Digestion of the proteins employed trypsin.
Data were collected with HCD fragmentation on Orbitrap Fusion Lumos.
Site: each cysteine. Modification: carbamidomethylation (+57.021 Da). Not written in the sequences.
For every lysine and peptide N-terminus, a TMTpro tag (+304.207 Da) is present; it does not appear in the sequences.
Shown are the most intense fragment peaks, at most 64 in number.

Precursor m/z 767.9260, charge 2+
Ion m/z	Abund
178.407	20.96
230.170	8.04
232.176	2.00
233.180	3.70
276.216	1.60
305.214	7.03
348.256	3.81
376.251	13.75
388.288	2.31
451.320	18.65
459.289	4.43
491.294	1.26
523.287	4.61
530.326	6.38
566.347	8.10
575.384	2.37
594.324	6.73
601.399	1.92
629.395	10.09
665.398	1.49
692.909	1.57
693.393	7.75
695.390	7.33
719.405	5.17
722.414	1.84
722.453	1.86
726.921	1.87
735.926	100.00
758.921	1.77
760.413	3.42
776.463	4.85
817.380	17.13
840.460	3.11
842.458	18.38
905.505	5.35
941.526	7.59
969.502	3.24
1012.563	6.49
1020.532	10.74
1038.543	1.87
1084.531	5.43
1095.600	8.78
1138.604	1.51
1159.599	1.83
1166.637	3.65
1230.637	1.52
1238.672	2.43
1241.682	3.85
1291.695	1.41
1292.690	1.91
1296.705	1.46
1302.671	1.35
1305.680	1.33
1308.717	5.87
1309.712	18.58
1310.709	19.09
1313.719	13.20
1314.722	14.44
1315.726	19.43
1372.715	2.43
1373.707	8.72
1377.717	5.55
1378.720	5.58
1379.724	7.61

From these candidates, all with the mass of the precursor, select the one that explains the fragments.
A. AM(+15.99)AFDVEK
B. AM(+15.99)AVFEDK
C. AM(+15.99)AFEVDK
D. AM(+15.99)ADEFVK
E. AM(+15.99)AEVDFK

B, that is, AM(+15.99)AVFEDK. Matching b and y ions: 8 for A, 14 for B, 10 for C, 8 for D and 8 for E.

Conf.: confident, 99%
Matched peaks: 305.214 -> tag ion, 348.256 -> a1+, 376.251 -> b1+, 451.320 -> y1+, 459.289 -> b2-CH4SO+, 523.287 -> b2+, 530.326 -> b3-CH4SO+, 566.347 -> y2+, 594.324 -> b3+, 629.395 -> b4-CH4SO+, 665.398 -> a4+, 693.393 -> b4+, 695.390 -> y3+, 735.926 -> p-CH4SO++, 758.921 -> p-H2O++, 776.463 -> b5-CH4SO+, 840.460 -> b5+, 842.458 -> y4+, 905.505 -> b6-CH4SO+, 941.526 -> y5+, 969.502 -> b6+, 1012.563 -> y6+, 1020.532 -> b7-CH4SO+, 1084.531 -> b7+, 1095.600 -> y7-CH4SO+, 1159.599 -> y7+